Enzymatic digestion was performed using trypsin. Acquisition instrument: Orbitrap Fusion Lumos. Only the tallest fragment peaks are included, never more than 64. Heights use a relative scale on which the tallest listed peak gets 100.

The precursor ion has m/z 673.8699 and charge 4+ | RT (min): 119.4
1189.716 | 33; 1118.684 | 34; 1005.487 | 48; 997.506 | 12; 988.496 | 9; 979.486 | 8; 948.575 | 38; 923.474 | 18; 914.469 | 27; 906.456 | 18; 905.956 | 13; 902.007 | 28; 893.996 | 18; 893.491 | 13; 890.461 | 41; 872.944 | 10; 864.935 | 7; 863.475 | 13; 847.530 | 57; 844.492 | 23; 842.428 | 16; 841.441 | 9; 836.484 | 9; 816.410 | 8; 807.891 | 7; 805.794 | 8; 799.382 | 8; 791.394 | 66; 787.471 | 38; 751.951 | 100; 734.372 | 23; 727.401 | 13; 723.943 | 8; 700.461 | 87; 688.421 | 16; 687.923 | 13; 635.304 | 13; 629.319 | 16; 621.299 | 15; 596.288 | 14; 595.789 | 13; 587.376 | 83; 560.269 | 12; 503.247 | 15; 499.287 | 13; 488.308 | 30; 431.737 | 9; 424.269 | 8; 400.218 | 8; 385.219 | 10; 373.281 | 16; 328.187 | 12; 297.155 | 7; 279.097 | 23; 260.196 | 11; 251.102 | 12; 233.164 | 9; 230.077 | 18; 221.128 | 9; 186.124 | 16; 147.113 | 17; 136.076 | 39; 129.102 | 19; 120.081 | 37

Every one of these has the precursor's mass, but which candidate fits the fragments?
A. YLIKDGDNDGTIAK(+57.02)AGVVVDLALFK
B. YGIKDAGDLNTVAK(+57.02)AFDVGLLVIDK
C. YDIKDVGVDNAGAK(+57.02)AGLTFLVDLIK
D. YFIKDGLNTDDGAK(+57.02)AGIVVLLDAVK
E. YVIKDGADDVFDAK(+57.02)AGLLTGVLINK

Candidate C. b and y ions matched: 1 for A, 3 for B, 28 for C, 1 for D and 1 for E.

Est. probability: 0.90
Peak assignments: {"147.113": "y1 +K", "260.196": "y2 +I", "373.281": "y3 +L", "488.308": "y4 +D", "587.376": "y5 +V", "700.461": "y6 +L", "847.530": "y7 +F", "424.269": "y7^2+", "948.575": "y8 +T", "1118.684": "y10 +GL", "1189.716": "y11 +A", "687.923": "y12^2+ +K(+57.02)", "751.951": "y14^2+ +GA", "787.471": "y15^2+ +A", "844.492": "y16^2+ +N", "902.007": "y17^2+ +D", "279.097": "b2 +YD", "635.304": "b5 +IKD", "734.372": "b6 +V", "791.394": "b7 +G", "890.461": "b8 +V", "1005.487": "b9 +D", "503.247": "b9^2+", "560.269": "b10^2+ +N", "595.789": "b11^2+ +A", "816.410": "b16^2+", "872.944": "b17^2+ +L", "923.474": "b18^2+ +T", "129.102": "y1-18", "893.491": "y17-17^2+", "807.891": "b16-17^2+", "914.469": "b18-18^2+", "988.496": "b19-17^2+", "251.102": "a2", "230.077": "DN internal", "328.187": "LVD internal", "385.219": "AGAK(+57.02) internal", "400.218": "KDVG internal", "120.081": "Imm-F", "136.076": "Imm-Y", "596.288": "b11^2+ isotope", "688.421": "y12^2+ isotope", "893.996": "y17-17^2+ isotope"}